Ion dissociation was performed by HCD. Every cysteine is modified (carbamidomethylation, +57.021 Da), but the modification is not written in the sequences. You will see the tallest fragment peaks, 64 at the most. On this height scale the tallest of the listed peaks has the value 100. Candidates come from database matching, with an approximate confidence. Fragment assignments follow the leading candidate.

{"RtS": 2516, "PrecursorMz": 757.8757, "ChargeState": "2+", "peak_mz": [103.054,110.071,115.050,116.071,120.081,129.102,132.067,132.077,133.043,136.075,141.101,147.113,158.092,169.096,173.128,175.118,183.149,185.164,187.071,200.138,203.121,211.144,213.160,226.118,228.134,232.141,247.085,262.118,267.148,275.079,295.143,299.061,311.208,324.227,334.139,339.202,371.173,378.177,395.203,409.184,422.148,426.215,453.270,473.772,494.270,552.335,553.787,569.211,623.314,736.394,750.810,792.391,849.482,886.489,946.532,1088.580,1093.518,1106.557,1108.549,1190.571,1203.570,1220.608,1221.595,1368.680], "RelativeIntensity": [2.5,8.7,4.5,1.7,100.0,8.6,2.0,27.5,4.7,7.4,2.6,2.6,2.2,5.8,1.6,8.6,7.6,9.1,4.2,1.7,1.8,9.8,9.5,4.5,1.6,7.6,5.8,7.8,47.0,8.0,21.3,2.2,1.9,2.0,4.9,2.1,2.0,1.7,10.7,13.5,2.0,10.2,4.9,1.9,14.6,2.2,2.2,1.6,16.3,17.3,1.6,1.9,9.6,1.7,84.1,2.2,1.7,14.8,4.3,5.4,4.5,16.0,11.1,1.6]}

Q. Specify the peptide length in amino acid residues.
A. Residue count: 12.

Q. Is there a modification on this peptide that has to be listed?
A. No, none.

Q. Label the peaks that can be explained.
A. 175.118 y1 +R; 232.141 y2 +G; 395.203 y3 +Y; 494.270 y4 +V; 623.314 y5 +E; 736.394 y6 +I; 849.482 y7 +I; 946.532 y8 +P; 473.772 y8^2; 1106.557 y9 +C; 553.787 y9^2; 1220.608 y10 +N; 295.143 b2 +FF; 409.184 b3 +N; 569.211 b4 +C; 158.092 y1-NH3; 378.177 y3-NH3; 1203.570 y10-NH3; 267.148 a2; 183.149 internal-PI-CO; 211.144 internal-PI; 247.085 internal-NC-CO; 262.118 internal-FN; 275.079 internal-NC; 324.227 internal-PII; 371.173 internal-CPI; 422.148 internal-FNC; 453.270 internal-PIIE; 552.335 internal-PIIEV; 120.081 Imm-F; 133.043 Imm-C(cam); 136.075 Imm-Y

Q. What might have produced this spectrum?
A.
1) FFNCPIIEVYGR (confidence 99%)

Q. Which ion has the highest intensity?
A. That's Imm-F at m/z 120.081, in other words the immonium ion of phenylalanine.

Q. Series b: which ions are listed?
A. b2, b3 and b4.

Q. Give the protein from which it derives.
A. ATP-dependent RNA helicase A (DHX9, Q08211), residues 555 to 566.